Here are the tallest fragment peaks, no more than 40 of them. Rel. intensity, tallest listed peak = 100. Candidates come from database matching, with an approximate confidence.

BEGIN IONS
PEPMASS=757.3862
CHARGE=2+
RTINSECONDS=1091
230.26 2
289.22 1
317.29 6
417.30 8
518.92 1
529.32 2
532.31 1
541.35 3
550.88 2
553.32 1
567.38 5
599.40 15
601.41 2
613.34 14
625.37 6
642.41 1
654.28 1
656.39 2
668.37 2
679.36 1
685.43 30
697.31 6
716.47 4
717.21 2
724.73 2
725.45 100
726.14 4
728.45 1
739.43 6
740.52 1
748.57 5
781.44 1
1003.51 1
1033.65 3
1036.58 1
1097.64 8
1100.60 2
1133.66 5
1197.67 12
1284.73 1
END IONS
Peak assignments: y(3) 417.30; y(4) 532.31; y(10)++ 550.88; y(11) 1197.67; y(11)++ 599.40; b(1) 317.29; b(9) 1097.64; y(6)-NH3 685.43; precursor-H2O++ 748.57
Peptide call: [TMT6plex]-SPPPGM[Oxidation]GLN[Deamidated]QNR
Confidence in the match: 98%
Modified residues: a TMT 6/10/11-plex tag on the N-terminus, oxidation on M6 and deamidation on N9; Elemental formula: C60[13C]4H105N18[15N]O21S; Precursor mass error: +1.4 ppm; Explained intensity: 32%; Cleavages seen: 4 of 11; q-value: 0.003; Protein: Splicing factor, proline- and glutamine-rich (SFPQ, P23246); Protein's organism: Homo sapiens; Order taken from the database: P3-L8, Q10-R12

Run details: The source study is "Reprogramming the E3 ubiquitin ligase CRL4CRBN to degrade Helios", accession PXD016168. Organism(s): Homo sapiens. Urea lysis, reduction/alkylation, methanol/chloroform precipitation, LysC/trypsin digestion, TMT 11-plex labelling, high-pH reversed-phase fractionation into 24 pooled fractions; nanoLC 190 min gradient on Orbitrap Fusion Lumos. Enzyme used for proteolysis: trypsin. Mass spectrometer: Orbitrap Fusion Lumos. Fragmentation method: CID. Fragments were measured at unit resolution, so match them within 0.5 m/z.